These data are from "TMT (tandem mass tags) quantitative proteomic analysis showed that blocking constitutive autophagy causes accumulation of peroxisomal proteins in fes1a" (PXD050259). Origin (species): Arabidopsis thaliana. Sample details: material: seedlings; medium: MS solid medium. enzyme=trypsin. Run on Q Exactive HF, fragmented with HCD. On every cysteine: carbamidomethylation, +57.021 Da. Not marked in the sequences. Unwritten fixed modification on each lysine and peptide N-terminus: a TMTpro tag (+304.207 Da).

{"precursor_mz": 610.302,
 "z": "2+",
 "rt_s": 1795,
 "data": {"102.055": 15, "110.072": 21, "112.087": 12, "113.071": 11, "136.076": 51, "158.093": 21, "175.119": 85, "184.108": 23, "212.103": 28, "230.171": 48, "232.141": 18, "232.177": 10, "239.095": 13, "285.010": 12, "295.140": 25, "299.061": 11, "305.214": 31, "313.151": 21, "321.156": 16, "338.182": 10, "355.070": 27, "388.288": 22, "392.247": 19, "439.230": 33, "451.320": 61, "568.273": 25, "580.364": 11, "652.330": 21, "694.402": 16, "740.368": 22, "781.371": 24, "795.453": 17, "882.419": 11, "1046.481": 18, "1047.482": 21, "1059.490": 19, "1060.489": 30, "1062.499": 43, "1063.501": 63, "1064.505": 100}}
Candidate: SMEETYR
Conf.: 99%
Alternatives: none in contention
Modifications: only the fixed ones | Molecular formula: C45[13C]7H83N11[15N]2O18S | Calculated monoisotopic mass: 1218.5875 Da | Matched intensity: 34% | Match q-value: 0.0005 | Order taken from the database: M2-E3
What each peak is: 175.119 = y1 | 338.182 = y2 | 439.230 = y3 | 568.273 = y4 | 392.247 = b1 | 652.330 = b3 | 781.371 = b4 | 882.419 = b5 | 158.093 = y1-NH3 | 321.156 = y2-NH3 | 102.055 = imm E | 112.087 = imm R-NH3 | 136.076 = imm Y | 305.214 = tag ion